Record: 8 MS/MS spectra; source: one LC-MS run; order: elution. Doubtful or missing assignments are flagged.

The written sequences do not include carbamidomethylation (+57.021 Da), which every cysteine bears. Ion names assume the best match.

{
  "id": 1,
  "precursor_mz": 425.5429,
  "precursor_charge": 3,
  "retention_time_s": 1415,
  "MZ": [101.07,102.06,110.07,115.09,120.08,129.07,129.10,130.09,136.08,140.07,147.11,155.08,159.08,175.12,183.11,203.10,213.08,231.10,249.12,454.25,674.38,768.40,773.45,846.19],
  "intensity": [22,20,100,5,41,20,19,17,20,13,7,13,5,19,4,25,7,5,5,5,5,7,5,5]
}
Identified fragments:
175.12  y1
454.25  y4
768.40  y7
231.10  b2
203.10  a2
101.07  imm Q
102.06  imm E
110.07  imm H
120.08  imm F
Interpretation: TEFESQVAHAR
Confidence: 0.90
Close rivals: nothing close
Mods: none
Calculated mass: 1273.6051 Da
Mass error: +1.4 ppm
Stretches of unproven order: T1-E2, F3-E4, S5-V7, A8-A10

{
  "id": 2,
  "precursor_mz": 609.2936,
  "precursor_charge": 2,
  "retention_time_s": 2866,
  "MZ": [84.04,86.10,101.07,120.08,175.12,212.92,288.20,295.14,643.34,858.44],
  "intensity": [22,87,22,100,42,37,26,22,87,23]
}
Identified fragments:
175.12  y1
288.20  y2
643.34  y5
858.44  y7
84.04  imm E-H2O
86.10  imm L/I
101.07  imm Q
120.08  imm F
Interpretation: FDPSQPEELR
Confidence: 0.90
Close rivals: nothing close
Mods: none
Calculated mass: 1216.5724 Da
Mass error: +0.2 ppm
Stretches of unproven order: F1-P3, S4-Q5, P6-E8

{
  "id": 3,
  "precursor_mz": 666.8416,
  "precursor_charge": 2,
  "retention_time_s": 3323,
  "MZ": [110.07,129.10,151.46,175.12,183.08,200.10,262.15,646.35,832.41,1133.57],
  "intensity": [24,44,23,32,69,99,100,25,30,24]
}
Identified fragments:
175.12  y1
262.15  y2
646.35  y6
832.41  y8
1133.57  y11
200.10  b2
183.08  b2-NH3
Interpretation: AQSTLADVVADSR
Confidence: 0.90
Close rivals: nothing close
Mods: none
Calculated mass: 1331.6681 Da
Mass error: +0.4 ppm
Stretches of unproven order: A1-Q2, S3-L5, A6-D7, V8-D11

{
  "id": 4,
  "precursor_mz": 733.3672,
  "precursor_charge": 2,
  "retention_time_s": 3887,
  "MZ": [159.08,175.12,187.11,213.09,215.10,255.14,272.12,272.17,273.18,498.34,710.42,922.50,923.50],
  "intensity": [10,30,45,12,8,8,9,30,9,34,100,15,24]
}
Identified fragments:
175.12  y1
272.17  y2
498.34  y4
710.42  y6
922.50  y8
215.10  b2
272.12  b3
255.14  y2-NH3
187.11  a2
159.08  internal GT
213.09  internal PD
Interpretation: DVGTGNPDPDLIPR
Confidence: 0.99
Close rivals: nothing close
Mods: none
Calculated mass: 1464.7209 Da
Mass error: -0.7 ppm
Stretches of unproven order: D1-V2, T4-N6, P7-D8, P9-D10

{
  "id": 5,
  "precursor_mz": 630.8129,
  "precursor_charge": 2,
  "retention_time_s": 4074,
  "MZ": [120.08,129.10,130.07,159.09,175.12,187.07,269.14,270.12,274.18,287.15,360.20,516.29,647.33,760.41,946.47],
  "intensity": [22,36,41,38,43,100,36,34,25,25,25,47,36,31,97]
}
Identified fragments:
175.12  y1
360.20  y3
516.29  y5
647.33  y6
760.41  y7
946.47  y9
287.15  a2
187.07  internal GE
159.09  imm W
Interpretation: QWGELMGVANR
Confidence: 0.99
Close rivals: nothing close
Mods: none
Calculated mass: 1259.6081 Da
Mass error: +2.5 ppm
Stretches of unproven order: Q1-W2, G3-E4, G7-V8, A9-N10

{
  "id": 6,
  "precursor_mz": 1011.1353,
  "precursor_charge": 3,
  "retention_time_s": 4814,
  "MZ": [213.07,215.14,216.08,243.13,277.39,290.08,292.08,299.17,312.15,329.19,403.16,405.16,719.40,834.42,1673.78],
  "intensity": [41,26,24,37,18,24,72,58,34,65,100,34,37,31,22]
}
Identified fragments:
329.19  y3
719.40  y6
834.42  y7
243.13  b2
403.16  b3
215.14  a2
292.08  internal CM
405.16  internal CMI
Interpretation: LECMIAPTQEGGIYYTGPTDDFSRPGR
Confidence: 0.60
Close rivals: other (prob. 0.40)

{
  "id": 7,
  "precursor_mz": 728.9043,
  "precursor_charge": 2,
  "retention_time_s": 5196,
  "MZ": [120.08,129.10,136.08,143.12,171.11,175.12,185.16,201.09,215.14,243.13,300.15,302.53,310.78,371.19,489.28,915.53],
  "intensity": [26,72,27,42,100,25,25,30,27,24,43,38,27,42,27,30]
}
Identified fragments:
175.12  y1
489.28  y5
915.53  y9
171.11  b2
300.15  b3
143.12  a2
201.09  internal AE
215.14  internal EL-CO
243.13  internal EL
Interpretation: VAELEEAIIGSGLR
Confidence: 0.90
Close rivals: nothing close
Mods: none
Calculated mass: 1455.7933 Da
Mass error: +0.5 ppm
Stretches of unproven order: V1-A2, L4-E5, E6-I9, G10-L13

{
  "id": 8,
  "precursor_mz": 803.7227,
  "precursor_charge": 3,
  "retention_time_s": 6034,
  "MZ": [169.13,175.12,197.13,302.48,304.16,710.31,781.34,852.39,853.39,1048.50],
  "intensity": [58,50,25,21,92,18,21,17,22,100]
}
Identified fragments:
175.12  y1
304.16  y2
710.31  y6
781.34  y7
852.39  y8
1048.50  y10
169.13  internal PV-CO
197.13  internal PV
Interpretation: APEGFDVLASTTATPVAAFGSDER
Confidence: 0.90
Close rivals: nothing close
Mods: none
Calculated mass: 2408.1496 Da
Mass error: -1.4 ppm
Stretches of unproven order: A1-T14, P15-V16, F19-D22

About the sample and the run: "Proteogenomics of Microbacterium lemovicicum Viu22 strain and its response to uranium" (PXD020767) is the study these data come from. The sample material stems from Microbacterium sp. LEw-1055. For digestion, trypsin was used. Source instrument: Q Exactive HF.